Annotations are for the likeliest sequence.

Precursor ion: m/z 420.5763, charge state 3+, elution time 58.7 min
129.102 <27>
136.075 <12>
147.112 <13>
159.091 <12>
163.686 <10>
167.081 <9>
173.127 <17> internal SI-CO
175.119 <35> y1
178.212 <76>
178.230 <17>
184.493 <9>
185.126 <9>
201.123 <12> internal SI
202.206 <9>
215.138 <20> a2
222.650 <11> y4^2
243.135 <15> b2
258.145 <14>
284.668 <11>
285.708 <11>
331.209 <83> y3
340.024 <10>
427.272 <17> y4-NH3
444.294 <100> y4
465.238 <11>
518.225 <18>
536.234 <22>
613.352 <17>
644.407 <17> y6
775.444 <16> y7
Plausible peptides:
1. IEK[GG]MSILGVR	firm, 99%
PTMs: a diglycine remnant of ubiquitin on K3
Formula: C54H98N16O16S
Matched intensity: 52%
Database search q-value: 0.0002
Protein's organism: Homo sapiens
Neutral mass: 1258.707 Da
Order not shown by the fragments: I1-E2, S5-I6, G8-V9

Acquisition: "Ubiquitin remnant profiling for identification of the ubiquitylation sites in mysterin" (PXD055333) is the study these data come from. In terms of species, the sample is from Homo sapiens. Sample conditions: strain: HEK293T; material: cells; genotype: mysterin ATPase mutant (K2426A/K2775A) overexpression; extract: K-ε-GG ubiquitin remnant peptide enrichment. The peptides result from digestion with trypsin. For these measurements the instrument was Orbitrap Fusion Lumos and fragmentation was done by HCD.